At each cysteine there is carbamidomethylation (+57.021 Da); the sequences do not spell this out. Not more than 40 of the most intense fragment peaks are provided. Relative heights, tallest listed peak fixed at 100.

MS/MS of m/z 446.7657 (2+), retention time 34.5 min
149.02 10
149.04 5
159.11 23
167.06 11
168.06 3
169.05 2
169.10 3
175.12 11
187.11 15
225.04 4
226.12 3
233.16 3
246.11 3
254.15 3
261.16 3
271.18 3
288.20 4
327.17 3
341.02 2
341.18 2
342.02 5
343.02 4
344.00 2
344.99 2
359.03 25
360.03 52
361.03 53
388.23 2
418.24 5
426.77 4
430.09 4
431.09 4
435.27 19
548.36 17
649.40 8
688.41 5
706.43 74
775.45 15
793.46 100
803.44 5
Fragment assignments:
  175.12 y1 +R
  288.20 y2 +I
  435.27 y3 +F
  548.36 y4 +I
  649.40 y5 +T
  706.43 y6 +G
  793.46 y7 +S
  187.11 b2 +VS
  271.18 y2-NH3
  418.24 y3-NH3
  688.41 y6-H2O
  775.45 y7-H2O
  388.23 y7-H2O++
  169.10 b2-H2O
  226.12 b3-H2O
  327.17 b4-H2O
  159.11 a2
  233.16 int(IF-CO)
  246.11 int(SGT)
  261.16 int(IF)
Call: VSGTIFIR [99%]
Mods: none
Theoretical neutral mass: 891.5178 Da
Intensity explained: 61%
Bond coverage: 7 of 7
Stretches of unproven order: none

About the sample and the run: The sample was prepared from Homo sapiens. MS2 fragmentation method: HCD.